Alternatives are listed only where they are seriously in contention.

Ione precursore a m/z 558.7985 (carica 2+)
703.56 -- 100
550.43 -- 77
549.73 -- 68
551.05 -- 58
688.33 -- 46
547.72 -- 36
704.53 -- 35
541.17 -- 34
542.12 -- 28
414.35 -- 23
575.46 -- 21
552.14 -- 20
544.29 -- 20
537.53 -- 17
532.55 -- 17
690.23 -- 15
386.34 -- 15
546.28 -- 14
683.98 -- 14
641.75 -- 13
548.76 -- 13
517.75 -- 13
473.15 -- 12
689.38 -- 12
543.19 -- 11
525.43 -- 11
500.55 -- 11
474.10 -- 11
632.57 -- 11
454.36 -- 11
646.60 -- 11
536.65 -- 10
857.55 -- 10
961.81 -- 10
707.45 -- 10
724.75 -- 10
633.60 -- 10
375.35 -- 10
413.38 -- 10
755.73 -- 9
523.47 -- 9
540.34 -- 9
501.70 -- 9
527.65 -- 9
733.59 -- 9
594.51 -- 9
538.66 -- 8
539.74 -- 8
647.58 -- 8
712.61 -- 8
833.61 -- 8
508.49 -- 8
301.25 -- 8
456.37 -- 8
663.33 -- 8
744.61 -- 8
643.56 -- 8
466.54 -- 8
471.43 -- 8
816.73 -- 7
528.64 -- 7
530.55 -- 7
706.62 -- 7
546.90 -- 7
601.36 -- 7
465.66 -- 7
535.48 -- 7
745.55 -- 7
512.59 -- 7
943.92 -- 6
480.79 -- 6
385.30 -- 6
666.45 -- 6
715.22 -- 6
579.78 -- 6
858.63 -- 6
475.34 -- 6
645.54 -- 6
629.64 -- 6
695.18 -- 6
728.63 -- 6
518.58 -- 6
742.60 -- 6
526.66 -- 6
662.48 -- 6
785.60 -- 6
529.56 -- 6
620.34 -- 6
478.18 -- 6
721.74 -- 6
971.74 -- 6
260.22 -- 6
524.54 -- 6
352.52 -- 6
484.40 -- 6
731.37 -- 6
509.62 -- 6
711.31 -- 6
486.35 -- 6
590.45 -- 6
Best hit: ADNLGATVDLK [almost certain, 99%]
Molecular formula: C47H81N13O18; Precursor mass error: +0.2 ppm; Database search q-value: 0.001; Precursor neutral mass: 1115.582 Da; Specificity: one end was not made by the enzyme
Labelled peaks:
- y7, 703.56
- parent-18^2, 549.73
- y7 isotope, 704.53
- b4, 414.35
- y5, 575.46
- a4, 386.34
- b6-17, 525.43
- b5-17, 454.36
- y6, 646.60
- b9, 857.55
- y3, 375.35
- y10^2, 523.47
- b3, 301.25
- y4-18, 456.37
- b7, 643.56
- b5, 471.43
- y8, 816.73
- b9 isotope, 858.63
- b8, 742.60
- y2, 260.22

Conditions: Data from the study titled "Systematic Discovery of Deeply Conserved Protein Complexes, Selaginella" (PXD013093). The material is from Selaginella moellendorffii. The sample was digested using trypsin. Measurements were performed with Orbitrap Fusion Lumos as the instrument. Low-resolution MS/MS; allow 0.5 m/z on fragment masses.